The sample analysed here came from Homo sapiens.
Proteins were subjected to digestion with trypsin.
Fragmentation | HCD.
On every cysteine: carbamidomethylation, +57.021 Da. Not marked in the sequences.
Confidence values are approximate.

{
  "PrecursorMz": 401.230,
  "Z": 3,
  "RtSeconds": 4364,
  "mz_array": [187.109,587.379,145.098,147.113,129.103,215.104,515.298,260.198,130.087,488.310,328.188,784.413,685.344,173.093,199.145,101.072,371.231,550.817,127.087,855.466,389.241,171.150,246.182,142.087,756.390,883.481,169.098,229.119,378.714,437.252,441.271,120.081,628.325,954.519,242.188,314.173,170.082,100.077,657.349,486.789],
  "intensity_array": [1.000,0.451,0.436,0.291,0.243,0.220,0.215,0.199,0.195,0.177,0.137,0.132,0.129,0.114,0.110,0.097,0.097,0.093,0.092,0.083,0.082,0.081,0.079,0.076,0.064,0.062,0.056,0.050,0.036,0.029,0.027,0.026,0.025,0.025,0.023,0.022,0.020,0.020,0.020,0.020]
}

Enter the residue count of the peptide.
The peptide is 11 residues long.

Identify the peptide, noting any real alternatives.
TAGVGRWEVVK
Conf.: 0.99

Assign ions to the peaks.
145.098 a2+ | 147.113 y1+ | 129.103 y1-H2O+ | 515.298 y9++ | 130.087 y1-NH3+ | 328.188 EVV internal | 173.093 b2+ | 550.817 y10++ | 246.182 y2+ | 437.252 y7++ | 486.789 y8++

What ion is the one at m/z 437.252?
The identity of the m/z 437.252 peak is y7++: the last 7 residues (GRWEVVK), charge 2+.

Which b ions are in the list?
b2.

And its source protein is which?
Transmembrane protein 214 (TMEM214, Q6NUQ4), residues 5 to 15.